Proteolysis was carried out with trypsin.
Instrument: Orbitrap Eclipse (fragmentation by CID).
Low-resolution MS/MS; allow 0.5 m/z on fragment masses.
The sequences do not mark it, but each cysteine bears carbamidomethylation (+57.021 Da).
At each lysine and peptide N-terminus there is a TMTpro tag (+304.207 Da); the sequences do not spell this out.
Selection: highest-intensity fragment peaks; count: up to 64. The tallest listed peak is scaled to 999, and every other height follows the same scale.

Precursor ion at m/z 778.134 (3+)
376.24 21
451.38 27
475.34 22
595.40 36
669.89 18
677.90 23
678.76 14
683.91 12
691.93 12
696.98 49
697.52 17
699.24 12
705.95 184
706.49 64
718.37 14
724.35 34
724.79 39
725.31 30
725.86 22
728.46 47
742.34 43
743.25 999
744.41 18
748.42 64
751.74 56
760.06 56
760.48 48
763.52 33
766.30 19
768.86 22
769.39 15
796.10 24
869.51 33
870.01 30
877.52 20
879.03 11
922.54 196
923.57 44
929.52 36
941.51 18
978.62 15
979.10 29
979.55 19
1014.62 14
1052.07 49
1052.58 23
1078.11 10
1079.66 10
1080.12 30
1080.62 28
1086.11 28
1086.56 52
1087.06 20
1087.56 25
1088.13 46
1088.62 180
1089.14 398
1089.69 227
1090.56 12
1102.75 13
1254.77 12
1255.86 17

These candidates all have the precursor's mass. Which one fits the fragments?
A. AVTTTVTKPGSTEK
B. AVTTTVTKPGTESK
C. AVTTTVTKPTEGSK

Best fit: C
The counts of b and y ions that match are 14 for A, 14 for B and 16 for C.

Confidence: secure, 99%
Marked peaks: b1 376.24; y1 451.38; b2 475.34; y3 595.40; y7^2+ 677.90; b8^2+ 705.95; y4 724.35; y8^2+ 728.46; b5-18 760.48; b11^2+ 869.51; y6 922.54; y6 M+1 923.57; y12^2+ 929.52; y13^2+ 979.10